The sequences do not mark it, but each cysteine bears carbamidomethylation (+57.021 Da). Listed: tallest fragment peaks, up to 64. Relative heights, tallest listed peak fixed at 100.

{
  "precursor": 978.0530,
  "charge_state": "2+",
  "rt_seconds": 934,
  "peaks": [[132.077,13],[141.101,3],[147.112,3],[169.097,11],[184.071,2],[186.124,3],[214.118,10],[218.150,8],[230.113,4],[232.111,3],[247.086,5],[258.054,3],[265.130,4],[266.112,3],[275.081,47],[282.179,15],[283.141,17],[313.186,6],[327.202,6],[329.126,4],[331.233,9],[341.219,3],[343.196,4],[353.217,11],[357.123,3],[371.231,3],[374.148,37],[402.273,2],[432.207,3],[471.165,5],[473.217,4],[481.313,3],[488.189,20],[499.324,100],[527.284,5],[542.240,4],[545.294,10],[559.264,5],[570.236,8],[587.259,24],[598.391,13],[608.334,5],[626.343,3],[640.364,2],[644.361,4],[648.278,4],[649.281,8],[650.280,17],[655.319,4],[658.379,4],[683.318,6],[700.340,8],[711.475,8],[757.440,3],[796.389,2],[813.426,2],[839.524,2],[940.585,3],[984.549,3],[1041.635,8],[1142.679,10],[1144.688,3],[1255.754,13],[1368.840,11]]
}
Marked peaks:
141.101,PA-CO internal
147.112,y1
169.097,PA internal
186.124,VN-CO internal
214.118,VN internal
218.150,y2
230.113,TQ internal
247.086,a2
258.054,b2-NH3
275.081,b2
282.179,PAL internal
313.186,VNV internal
327.202,NVL internal
331.233,y3
341.219,QLV internal
343.196,TQL internal
353.217,PALA internal
357.123,b3-NH3
374.148,b3
402.273,y4
432.207,TTTQ internal
471.165,b4-NH3
473.217,CVNV internal
488.189,b4
499.324,y5
559.264,a5
570.236,b5-NH3
587.259,b5
598.391,y6
683.318,b6-NH3
700.340,b6
711.475,y7
796.389,b7-NH3
813.426,b7
839.524,y8
940.585,y9
1041.635,y10
1142.679,y11
1255.754,y12
1368.840,y13
Likeliest peptide: NCVNVLITTTQLVPALAK
Match probability: 0.99
Other possibilities: -
Molecular formula: C86H151N23O26S
Theoretical neutral mass: 1954.0921 Da
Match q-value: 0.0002
Measured neutral mass: 1954.091 Da
Residues the ladder does not order: N1-C2

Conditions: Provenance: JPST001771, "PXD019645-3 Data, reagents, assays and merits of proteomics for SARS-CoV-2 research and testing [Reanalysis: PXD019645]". Sample details: material: cells. Proteins were cut into peptides with trypsin. Acquired on Orbitrap Fusion Lumos.